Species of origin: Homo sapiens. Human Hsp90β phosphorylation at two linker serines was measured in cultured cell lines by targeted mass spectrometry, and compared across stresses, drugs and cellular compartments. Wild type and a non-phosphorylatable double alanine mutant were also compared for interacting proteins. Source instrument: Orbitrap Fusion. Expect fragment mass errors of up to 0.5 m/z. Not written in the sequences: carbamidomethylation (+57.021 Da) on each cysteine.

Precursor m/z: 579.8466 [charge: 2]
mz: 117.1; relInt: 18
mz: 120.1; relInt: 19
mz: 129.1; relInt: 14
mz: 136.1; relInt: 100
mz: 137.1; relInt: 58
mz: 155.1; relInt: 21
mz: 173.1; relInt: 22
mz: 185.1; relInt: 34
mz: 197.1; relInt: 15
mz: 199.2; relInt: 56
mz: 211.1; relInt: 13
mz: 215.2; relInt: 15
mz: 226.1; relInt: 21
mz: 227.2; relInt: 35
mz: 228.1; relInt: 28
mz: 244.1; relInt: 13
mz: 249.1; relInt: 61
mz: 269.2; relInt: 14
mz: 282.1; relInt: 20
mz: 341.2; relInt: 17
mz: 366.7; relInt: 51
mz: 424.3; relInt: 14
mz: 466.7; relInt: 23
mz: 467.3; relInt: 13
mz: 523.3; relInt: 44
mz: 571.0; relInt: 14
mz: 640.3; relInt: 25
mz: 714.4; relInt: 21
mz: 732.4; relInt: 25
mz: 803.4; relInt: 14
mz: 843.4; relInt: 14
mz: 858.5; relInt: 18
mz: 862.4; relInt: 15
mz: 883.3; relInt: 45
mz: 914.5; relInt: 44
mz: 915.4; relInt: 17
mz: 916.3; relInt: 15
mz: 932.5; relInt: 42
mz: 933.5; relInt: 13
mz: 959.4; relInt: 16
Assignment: LLAEGINR(+10.01)PR(+10.01) (prob. 99%)
Chemical formula: C37[13C]12H87N9[15N]8O14 | Calculated monoisotopic mass: 1157.6784 Da | Precursor mass error: +0.2 ppm | Explained intensity: 36% | Organism: Homo sapiens | Measured neutral mass: 1157.679 Da
Explained peaks:
| m/z | ion |
|---|---|
| 185.1 | y1 |
| 199.2 | a2 |
| 227.2 | b2 |
| 282.1 | y2 |
| 366.7 | y6++ |
| 466.7 | y8++ |
| 523.3 | y9++ |
| 571.0 | precursor-H2O++ |
| 714.4 | y6-H2O |
| 732.4 | y6 |
| 843.4 | y7-H2O |
| 932.5 | y8 |
| 933.5 | y8 isotope |